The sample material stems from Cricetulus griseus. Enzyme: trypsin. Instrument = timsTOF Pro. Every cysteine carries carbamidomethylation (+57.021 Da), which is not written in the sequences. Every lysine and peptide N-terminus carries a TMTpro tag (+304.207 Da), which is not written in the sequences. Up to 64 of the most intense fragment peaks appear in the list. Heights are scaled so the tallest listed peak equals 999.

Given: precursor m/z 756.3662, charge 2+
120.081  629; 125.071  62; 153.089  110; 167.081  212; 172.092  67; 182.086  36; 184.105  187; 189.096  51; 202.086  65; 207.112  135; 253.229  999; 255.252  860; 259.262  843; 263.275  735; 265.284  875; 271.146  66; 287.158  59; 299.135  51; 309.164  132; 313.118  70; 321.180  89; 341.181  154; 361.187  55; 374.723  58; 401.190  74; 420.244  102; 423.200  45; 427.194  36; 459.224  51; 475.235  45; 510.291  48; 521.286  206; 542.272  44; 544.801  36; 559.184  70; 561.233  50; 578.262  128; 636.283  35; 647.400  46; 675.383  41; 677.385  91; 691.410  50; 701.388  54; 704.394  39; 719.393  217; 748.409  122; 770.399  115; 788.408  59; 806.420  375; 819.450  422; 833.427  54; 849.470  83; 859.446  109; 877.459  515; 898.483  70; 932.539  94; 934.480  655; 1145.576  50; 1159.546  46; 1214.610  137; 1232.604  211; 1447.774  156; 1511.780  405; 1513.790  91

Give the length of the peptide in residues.
It contains 12 residues.

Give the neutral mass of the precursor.
1510.718 Da [(m/z − 1.00728) × 2].

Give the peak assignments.
578.262 y5 | 420.244 b1 +D | 521.286 b2 +T | 719.393 b4 +PT | 806.420 b5 +S | 877.459 b6 +A | 934.480 b7 +G | 1145.576 b9 +PN | 1232.604 b10 +S | 561.233 y5-NH3 | 701.388 b4-H2O | 788.408 b5-H2O | 859.446 b6-H2O | 1214.610 b10-H2O | 849.470 a6 | 299.135 internal PNS | 120.081 imm(F)

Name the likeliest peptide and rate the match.
- DTPTSAGPNSFN [99%]

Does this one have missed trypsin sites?
None present.

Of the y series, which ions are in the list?
y5.